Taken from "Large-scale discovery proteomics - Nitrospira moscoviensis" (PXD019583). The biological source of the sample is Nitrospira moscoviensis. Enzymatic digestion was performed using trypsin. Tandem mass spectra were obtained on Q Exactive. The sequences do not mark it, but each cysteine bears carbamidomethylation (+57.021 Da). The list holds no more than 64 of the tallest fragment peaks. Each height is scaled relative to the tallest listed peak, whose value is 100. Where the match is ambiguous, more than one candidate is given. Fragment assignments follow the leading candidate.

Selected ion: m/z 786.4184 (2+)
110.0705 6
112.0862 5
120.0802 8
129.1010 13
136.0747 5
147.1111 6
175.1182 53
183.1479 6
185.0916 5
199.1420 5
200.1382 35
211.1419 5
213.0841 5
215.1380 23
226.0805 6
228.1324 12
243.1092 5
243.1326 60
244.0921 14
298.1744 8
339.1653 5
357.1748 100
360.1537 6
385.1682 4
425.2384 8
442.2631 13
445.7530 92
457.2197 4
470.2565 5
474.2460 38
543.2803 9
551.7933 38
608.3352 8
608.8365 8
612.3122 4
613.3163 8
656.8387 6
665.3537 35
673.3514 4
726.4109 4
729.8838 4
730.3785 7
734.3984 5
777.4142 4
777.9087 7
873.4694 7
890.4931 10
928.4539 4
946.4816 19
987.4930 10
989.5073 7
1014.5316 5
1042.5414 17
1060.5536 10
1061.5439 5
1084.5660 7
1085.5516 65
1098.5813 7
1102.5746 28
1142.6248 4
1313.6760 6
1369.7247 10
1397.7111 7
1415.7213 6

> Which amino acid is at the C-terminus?
Arginine [R].

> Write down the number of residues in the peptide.
Length: 13 residues.

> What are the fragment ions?
| m/z | ion |
|---|---|
| 357.1748 | b3 |
| 445.7530 | y7^2 |
| 1085.5516 | y9-NH3 |
| 243.1326 | b2 |
| 175.1182 | y1 |
| 551.7933 | y9^2 |
| 474.2460 | y4 |
| 665.3537 | y11^2 |
| 200.1382 | int. NI-CO |
| 1102.5746 | y9 |
| 215.1380 | a2 |
| 244.0921 | int. EN |
| 442.2631 | a4 |
| 228.1324 | int. NI |
| 890.4931 | y7 |
| 1369.7247 | a12 |
| 543.2803 | y9-NH3^2 |
| 613.3163 | y5-NH3 |
| 608.8365 | y10^2 isotope |
| 608.3352 | y10^2 |
| 120.0802 | immonium F |
| 1098.5813 | b9 |
| 1397.7111 | b12 |
| 777.9087 | precursor-NH3^2 |
| 1084.5660 | y9-H2O |
| 873.4694 | y7-NH3 |
| 656.8387 | y11-NH3^2 |
| 226.0805 | int. EN-H2O |
| 183.1479 | int. IP-CO |
| 360.1537 | int. PDF |
| 185.0916 | int. PD-CO |
| 470.2565 | b4 |
| 112.0862 | immonium R-NH3 |
| 339.1653 | b3-H2O |
| 213.0841 | int. PD |
| 211.1419 | int. IP |
| 777.4142 | precursor-H2O^2 |
| 457.2197 | y4-NH3 |
| 726.4109 | y6-NH3 |
| 729.8838 | y12^2 |

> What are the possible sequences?
- LENIPDFIRPMAR | very high

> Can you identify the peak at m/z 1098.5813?
m/z 1098.5813 is identified as b9, representing the first 9 residues (LENIPDFIR), charge 1+.